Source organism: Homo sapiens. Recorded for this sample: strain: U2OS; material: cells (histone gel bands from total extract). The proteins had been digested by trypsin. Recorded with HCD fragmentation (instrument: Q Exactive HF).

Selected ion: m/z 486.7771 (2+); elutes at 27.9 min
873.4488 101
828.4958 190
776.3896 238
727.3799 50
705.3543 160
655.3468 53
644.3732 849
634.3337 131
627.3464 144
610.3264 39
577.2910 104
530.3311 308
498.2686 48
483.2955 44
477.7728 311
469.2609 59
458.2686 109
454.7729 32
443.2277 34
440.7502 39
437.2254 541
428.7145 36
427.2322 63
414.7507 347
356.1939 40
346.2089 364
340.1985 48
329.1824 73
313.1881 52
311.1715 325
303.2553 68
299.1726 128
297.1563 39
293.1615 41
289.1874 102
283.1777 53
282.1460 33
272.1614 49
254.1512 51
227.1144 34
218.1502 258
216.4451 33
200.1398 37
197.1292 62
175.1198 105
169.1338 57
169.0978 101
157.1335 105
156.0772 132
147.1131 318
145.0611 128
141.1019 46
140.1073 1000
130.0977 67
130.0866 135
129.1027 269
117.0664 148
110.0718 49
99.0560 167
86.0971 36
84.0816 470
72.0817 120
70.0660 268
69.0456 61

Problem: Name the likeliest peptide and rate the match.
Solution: GSK[+56.0262]NK[+56.0262]GAAK
Match confidence: 90%

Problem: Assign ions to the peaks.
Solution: y1 = 147.1131, y2 = 218.1502, y3 = 289.1874, y4 = 346.2089, y5 = 530.3311, y6 = 644.3732, y7 = 828.4958, y7^2 = 414.7507, y8^2 = 458.2686, b2 = 145.0611, b3 = 329.1824, b4 = 443.2277, b5 = 627.3464, y1-H2O = 129.1027, y1-NH3 = 130.0866, y2-H2O = 200.1398, y3-NH3 = 272.1614, b3-H2O = 311.1715, b5-NH3 = 610.3264, a2 = 117.0664, p-H2O^2 = 477.7728, K[+56.0262]N internal = 299.1726, K[+56.0262]GA internal = 313.1881, NK[+56.0262]G internal = 356.1939, NK[+56.0262]GA internal = 427.2322, K[+56.0262]NK[+56.0262] internal = 483.2955, immonium K-NH3 = 84.0816

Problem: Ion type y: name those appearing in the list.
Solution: y1, y2, y3, y4, y5, y6, y7 and y8.

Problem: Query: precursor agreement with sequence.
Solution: The error is -0.4 ppm, given a calculated m/z of 486.7773.